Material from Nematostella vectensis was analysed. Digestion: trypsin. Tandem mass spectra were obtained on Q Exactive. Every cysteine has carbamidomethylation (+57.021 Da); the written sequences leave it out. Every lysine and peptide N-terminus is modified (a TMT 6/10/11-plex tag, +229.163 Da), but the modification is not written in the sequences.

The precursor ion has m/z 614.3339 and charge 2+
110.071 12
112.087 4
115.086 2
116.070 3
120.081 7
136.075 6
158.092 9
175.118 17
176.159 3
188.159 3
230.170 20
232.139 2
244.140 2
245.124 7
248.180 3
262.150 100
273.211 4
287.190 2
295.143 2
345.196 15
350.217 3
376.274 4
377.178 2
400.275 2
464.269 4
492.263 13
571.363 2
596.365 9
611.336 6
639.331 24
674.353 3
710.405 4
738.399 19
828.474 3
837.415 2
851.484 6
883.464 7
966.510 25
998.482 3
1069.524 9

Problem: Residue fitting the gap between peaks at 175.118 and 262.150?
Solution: The interval measures 87.032 and matches serine (S), residue mass 87.032.

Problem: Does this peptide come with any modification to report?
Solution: None.

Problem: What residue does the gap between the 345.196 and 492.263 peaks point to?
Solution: The gap comes to 147.067. The residue that fits is phenylalanine (F), residue mass 147.068.

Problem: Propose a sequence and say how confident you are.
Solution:
* DFFVLDSR (secure)

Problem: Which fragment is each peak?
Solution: 112.087 is imm R-17, 120.081 is imm F, 158.092 is y1-17, 175.118 is y1, 230.170 is intact tag, 244.140 is y2-18, 245.124 is y2-17, 262.150 is y2, 295.143 is internal-FF, 345.196 is b1, 377.178 is y3, 464.269 is a2, 492.263 is b2, 611.336 is a3, 639.331 is b3, 710.405 is a4, 738.399 is b4, 851.484 is b5, 883.464 is y7, 966.510 is b6